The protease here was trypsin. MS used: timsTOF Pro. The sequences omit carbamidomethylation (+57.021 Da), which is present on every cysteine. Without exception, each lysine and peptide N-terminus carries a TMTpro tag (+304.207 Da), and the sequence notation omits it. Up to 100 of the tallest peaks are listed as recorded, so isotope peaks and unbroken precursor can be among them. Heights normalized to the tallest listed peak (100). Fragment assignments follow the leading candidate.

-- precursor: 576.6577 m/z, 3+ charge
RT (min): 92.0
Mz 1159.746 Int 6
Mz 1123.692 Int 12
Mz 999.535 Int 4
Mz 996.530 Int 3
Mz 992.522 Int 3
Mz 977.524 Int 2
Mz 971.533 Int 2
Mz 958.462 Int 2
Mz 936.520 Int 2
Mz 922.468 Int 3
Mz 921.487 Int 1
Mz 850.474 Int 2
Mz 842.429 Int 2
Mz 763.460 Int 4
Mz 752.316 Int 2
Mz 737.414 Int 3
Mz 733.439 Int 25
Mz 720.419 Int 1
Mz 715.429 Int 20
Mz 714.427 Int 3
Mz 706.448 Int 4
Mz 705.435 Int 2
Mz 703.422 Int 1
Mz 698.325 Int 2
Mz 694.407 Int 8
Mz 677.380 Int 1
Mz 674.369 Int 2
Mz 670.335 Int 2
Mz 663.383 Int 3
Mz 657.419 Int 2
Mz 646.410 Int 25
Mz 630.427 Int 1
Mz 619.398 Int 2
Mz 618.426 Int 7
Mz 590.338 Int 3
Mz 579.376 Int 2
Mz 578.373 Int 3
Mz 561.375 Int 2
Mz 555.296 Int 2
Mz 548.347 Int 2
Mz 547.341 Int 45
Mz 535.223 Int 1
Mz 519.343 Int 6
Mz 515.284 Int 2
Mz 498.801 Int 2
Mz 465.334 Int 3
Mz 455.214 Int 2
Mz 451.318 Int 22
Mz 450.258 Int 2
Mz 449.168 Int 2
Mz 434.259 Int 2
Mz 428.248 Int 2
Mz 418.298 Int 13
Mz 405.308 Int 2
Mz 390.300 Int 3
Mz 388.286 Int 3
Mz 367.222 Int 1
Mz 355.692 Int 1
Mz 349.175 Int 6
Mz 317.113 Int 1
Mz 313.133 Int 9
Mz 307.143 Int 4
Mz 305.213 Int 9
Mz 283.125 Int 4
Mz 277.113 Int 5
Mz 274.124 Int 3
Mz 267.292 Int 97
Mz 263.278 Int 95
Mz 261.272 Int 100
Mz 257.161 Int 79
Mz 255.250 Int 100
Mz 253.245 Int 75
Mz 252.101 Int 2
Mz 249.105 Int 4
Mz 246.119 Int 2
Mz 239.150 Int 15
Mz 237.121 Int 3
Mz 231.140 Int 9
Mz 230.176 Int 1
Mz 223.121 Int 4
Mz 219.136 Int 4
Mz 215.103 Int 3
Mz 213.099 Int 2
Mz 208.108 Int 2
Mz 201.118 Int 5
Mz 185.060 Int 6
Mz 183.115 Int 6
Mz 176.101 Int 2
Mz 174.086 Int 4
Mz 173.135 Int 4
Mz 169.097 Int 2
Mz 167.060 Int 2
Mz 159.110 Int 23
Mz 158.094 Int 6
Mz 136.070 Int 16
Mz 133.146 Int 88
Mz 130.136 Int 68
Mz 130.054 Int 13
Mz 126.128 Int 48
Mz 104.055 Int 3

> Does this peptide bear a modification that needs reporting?
No, none to report.

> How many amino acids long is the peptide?
10 residues in total.

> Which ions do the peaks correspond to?
451.318 y1+, 694.407 y3+, 418.298 b1+, 547.341 b2+, 646.410 b3+, 733.439 b4+, 677.380 y3-NH3+, 977.524 y6-H2O+, 715.429 b4-H2O+, 390.300 a1+, 519.343 a2+, 305.213 tag ion, 126.128 reporter ion, 130.136 reporter ion, 133.146 reporter ion, 548.347 b2+ M+1

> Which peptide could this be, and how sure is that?
LEVSVDSDQK
How sure: almost certain, 99%
Other candidates: none

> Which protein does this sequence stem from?
Integrin alpha-V (Itgav, A0A9J7JSN3), residues 636 to 645; number of other genes with the same peptide: 2.